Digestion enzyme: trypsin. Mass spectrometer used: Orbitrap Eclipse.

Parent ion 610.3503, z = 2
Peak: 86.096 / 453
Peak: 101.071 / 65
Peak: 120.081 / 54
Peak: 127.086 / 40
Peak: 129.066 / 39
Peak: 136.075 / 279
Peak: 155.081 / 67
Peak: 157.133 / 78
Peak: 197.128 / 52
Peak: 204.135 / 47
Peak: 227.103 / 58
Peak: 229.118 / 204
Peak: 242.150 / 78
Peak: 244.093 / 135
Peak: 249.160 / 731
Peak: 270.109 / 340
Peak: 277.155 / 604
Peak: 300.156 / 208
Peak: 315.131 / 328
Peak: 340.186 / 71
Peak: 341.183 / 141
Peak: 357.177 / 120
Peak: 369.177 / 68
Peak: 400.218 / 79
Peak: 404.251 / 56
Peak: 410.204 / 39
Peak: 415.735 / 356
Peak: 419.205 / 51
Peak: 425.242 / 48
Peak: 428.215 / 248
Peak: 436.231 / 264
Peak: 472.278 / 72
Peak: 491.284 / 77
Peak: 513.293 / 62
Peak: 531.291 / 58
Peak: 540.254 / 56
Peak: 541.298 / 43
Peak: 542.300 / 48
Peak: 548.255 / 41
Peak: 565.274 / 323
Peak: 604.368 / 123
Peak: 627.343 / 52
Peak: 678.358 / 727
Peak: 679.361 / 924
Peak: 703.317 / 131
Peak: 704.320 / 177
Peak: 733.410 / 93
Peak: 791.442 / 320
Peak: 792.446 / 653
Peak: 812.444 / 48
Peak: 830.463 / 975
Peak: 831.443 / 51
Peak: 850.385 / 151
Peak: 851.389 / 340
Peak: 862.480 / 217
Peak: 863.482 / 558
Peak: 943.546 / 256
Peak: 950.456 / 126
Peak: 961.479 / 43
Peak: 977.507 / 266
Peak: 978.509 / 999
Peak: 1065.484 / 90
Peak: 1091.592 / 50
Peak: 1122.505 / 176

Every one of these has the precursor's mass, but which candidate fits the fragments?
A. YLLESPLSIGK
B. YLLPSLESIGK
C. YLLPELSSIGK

Option C. Tally of matched b and y ions: 7 for A, 8 for B and 10 for C.

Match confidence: 99%
Fragment annotation: [(86.096, "imm. L/I"), (136.075, "imm. Y"), (204.135, "y2"), (249.160, "a2"), (277.155, "b2"), (340.186, "int(LPE)"), (404.251, "y4"), (415.735, "y8++"), (472.278, "y9++"), (491.284, "y5"), (604.368, "y6"), (733.410, "y7"), (830.463, "y8"), (943.546, "y9")]
Another precursor seems to contribute: GAIDAIIENRF/2 at m/z 609.83, with b2 129.066, b3 242.150, b4 357.177, b5 428.215, y3 436.231, b6 541.298, y4 565.274, y5 678.358, y6 791.442, y7 862.480, y8 977.507